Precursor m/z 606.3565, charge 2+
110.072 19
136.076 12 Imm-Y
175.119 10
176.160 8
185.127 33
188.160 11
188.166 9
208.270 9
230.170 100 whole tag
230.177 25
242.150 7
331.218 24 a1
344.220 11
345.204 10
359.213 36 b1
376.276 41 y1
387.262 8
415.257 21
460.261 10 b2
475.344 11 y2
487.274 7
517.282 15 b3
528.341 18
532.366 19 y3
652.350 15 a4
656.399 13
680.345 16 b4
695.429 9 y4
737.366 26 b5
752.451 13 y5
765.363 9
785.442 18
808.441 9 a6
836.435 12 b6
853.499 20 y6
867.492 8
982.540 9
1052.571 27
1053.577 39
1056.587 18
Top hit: [TMT6plex]-ETGYGVK[TMT6plex]
Probability: 99%
Modified residues: a TMT 6/10/11-plex tag on the N-terminus and a TMT 6/10/11-plex tag on K7
Formula: C49[13C]8H92N10[15N]2O16

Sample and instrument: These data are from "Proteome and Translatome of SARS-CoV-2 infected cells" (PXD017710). This sample is of Homo sapiens origin. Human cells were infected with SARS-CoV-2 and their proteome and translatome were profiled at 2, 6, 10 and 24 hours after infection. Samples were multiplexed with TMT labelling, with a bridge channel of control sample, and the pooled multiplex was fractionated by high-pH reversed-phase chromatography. Experimental condition: run type: fraction series; material: cells; fraction: 3. The enzyme used for digestion was trypsin. Fragment spectra were generated by HCD and measured on Q Exactive HF.